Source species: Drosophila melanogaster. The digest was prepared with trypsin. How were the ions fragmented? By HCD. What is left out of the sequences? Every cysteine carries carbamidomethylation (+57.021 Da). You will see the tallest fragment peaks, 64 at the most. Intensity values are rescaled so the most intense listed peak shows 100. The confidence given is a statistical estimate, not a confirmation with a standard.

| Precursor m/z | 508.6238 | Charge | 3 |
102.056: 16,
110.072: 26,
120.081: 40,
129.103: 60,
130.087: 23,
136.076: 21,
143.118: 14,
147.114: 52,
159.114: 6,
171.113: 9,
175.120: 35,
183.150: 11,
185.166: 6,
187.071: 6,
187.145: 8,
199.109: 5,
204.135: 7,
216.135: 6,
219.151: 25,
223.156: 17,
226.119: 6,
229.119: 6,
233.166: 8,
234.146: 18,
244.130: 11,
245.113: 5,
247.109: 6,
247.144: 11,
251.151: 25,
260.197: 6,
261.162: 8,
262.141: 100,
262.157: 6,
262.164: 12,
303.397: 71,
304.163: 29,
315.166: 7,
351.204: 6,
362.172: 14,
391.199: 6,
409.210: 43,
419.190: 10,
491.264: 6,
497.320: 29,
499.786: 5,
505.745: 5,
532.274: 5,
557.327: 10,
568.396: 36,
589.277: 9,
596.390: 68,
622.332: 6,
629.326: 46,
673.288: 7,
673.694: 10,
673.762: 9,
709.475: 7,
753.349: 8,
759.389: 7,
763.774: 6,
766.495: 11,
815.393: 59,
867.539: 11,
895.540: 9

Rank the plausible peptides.
RIINVIGEPIDER 0.99

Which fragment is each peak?
175.120,y1 +R
304.163,y2 +E
419.190,y3 +D
532.274,y4 +I
629.326,y5 +P
315.166,y5(2+)
815.393,y7 +GE
497.320,b4
596.390,b5 +V
709.475,b6 +I
766.495,b7 +G
895.540,b8 +E
568.396,a5
867.539,a8
102.056,Imm-E

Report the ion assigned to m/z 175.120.
m/z 175.120 is assigned as y1, that is, the last residue (R), charge 1+.

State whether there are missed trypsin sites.
It contains 1, located after R1.

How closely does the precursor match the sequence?
Compared with the calculated m/z (508.6229), the error amounts to +1.9 ppm.